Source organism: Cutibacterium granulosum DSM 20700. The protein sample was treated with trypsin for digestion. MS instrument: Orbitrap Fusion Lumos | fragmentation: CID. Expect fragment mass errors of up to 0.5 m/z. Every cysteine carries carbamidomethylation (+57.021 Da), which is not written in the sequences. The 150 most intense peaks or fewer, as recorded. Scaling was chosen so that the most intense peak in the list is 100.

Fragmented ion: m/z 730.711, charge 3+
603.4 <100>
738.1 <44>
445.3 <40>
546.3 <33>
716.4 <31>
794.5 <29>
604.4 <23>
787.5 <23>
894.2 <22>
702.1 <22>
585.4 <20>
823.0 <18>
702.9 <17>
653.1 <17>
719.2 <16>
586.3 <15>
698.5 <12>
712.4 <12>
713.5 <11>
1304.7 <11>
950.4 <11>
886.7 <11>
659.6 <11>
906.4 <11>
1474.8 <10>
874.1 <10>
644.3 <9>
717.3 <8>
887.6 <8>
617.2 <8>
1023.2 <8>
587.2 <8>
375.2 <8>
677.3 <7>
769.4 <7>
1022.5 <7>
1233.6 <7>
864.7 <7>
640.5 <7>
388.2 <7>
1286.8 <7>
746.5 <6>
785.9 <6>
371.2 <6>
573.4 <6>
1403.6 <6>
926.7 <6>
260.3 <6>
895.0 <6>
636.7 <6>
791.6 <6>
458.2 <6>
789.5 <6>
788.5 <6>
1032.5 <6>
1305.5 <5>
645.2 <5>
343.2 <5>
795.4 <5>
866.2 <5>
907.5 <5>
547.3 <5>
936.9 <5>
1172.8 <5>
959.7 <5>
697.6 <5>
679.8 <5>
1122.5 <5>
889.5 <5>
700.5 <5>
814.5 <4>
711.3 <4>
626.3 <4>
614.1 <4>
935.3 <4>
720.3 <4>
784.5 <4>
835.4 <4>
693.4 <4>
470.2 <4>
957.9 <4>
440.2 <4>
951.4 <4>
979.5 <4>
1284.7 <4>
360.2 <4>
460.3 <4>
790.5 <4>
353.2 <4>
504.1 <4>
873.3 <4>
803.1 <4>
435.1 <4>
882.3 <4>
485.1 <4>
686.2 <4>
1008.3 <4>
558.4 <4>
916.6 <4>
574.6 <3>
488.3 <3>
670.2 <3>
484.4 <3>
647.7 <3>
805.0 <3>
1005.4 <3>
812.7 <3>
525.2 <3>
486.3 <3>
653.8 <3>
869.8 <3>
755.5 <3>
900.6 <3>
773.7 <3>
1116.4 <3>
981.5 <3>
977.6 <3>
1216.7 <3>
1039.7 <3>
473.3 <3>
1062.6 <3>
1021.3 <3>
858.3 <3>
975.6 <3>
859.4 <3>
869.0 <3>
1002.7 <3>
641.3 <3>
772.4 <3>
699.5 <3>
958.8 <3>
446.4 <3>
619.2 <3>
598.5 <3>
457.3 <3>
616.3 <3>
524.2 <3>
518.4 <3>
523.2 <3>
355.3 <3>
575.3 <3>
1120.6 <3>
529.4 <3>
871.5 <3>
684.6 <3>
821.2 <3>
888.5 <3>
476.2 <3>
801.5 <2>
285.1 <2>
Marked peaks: 260.3 y2 +IK | 388.2 y3 +Q | 445.3 y4 +G | 546.3 y5 +T | 603.4 y6 +G | 716.4 y7 +L | 787.5 y8 +A | 886.7 y9 +V | 375.2 b4 | 504.1 b5 +E | 619.2 b6 +D | 1005.4 b10 | 1233.6 b12 +DL | 1304.7 b13 +A | 653.1 b13++ | 1474.8 b15 +VA | 738.1 b15++ | 794.5 b16++ +L | 823.0 b17++ +G | 585.4 y6-H2O | 698.5 y7-H2O | 906.4 a9 | 446.4 y4 isotope | 547.3 y5 isotope | 604.4 y6 isotope | 717.3 y7 isotope | 788.5 y8 isotope | 887.6 y9 isotope
Ranking:
1) SGETEDTTIADLAVALGTGQIK [0.99]
PTMs: none | Formula: C92H156N24O37 | Calculated mass: 2189.1063 Da | Matched intensity: 45% | Cleavages seen: 13 of 21 | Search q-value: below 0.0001 | Taxon: Cutibacterium granulosum | Observed mass: 2189.111 Da